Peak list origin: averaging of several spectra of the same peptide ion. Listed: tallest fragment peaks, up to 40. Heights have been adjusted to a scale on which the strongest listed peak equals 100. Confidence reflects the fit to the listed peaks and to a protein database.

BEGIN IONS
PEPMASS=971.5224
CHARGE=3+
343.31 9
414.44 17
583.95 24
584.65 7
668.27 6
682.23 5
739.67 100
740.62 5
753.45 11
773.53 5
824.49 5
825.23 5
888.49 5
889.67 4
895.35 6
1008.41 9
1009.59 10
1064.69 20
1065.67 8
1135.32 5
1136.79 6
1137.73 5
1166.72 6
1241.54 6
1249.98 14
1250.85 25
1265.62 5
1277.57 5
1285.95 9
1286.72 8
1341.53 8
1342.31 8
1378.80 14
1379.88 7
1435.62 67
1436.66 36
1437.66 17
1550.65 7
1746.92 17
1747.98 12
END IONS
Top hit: (+229.16)-LAPGQLK(+229.16)PVDGLQELC(+57.02)GWMEGR, 0.99
Mods: a TMT 6/10/11-plex tag on the N-terminus, a TMT 6/10/11-plex tag on K7 and carbamidomethylation on C16
Residues whose order the peaks leave open: P3-K7, P8-V9, C16-E20, G21-R22
Interpreted peaks: [(895.35, "y7+"), (1008.41, "y8+"), (1265.62, "y10+"), (1378.80, "y11+"), (1435.62, "y12+"), (1550.65, "y13+"), (1746.92, "y15+"), (1249.98, "y20++"), (1285.95, "y21++"), (343.31, "b1+"), (414.44, "b2+"), (1166.72, "b7+"), (583.95, "b7++"), (682.23, "b9++"), (739.67, "b10++"), (824.49, "b12++"), (888.49, "b13++"), (1009.59, "b15++"), (1341.53, "b20++"), (1379.88, "y11+ iso1"), (1436.66, "y12+ iso1"), (1747.98, "y15+ iso1")]

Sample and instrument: The sample comes from Zea mays. Fragmentation was done with CID. Fragments were measured at unit resolution, so match them within 0.5 m/z.